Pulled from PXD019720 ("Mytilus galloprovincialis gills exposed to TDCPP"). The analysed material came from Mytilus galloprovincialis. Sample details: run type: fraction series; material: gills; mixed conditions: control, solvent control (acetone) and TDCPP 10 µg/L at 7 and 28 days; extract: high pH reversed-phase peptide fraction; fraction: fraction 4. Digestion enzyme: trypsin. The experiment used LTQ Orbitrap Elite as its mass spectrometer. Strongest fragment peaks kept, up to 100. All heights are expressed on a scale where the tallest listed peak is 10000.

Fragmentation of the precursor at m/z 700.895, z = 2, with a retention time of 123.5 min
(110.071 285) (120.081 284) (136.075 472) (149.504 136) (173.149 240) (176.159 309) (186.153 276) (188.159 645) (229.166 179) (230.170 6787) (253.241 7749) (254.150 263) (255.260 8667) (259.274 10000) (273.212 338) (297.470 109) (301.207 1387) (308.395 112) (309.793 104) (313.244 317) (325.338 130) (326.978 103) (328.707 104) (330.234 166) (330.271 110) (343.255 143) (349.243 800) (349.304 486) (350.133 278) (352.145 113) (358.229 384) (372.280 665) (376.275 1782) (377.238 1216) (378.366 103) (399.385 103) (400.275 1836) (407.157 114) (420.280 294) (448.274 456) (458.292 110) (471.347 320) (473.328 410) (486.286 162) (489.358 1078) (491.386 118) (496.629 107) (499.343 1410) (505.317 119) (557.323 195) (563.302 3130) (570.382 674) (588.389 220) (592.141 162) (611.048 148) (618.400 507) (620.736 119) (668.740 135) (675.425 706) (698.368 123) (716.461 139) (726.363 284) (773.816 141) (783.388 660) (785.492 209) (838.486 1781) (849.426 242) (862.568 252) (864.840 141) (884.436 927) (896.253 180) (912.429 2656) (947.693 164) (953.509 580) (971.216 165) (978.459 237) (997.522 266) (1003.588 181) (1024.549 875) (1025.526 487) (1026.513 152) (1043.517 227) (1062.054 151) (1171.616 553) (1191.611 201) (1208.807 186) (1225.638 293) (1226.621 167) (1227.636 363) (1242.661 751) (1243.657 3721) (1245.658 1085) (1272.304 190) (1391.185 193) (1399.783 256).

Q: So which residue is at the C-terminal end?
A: The residue is lysine (K).

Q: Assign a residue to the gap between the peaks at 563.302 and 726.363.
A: With a residue mass of 163.063, tyrosine (Y) matches the gap of 163.061.

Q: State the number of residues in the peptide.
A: 8 amino acid residues.

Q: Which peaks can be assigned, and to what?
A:
120.081,F immonium
136.075,Y immonium
230.170,cleaved tag
349.243,a1
350.133,ADY internal
376.275,y1
377.238,b1
407.157,ADYG internal
420.280,a2
448.274,b2
471.347,y2-H2O
489.358,y2
563.302,b3
618.400,y3
675.425,y4
698.368,a4
726.363,b4
783.388,b5
838.486,y5
884.436,a6
912.429,b6
953.509,y6
1024.549,y7

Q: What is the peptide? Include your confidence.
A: [TMT6plex]-FADYGEIK[TMT6plex]
Assignment confidence: 99%

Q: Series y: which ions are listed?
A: y1, y2, y3, y4, y5, y6 and y7.

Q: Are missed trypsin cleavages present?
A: The peptide contains none.

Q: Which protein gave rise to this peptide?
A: RNA-binding protein 8A (MGAL_10B084074, A0A8B6DT66), residues 94 to 101.